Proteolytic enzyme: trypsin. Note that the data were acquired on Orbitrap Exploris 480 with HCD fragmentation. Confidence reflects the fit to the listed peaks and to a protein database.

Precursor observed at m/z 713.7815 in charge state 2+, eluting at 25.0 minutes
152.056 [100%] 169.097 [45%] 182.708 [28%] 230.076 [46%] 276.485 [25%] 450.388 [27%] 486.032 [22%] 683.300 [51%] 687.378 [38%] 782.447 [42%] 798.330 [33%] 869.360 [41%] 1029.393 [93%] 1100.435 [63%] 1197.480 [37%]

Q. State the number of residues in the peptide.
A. The peptide has 12 residues.

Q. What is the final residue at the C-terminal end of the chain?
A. Arginine, symbol R.

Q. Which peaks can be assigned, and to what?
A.
- 683.300: y5
- 798.330: y6
- 869.360: y7
- 1029.393: y8
- 1100.435: y9
- 1197.480: y10
- 230.076: b2
- 169.097: int PA

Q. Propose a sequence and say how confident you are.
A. DNPAC[Carbamidomethyl]ADSEYER
Confidence in the match: 99%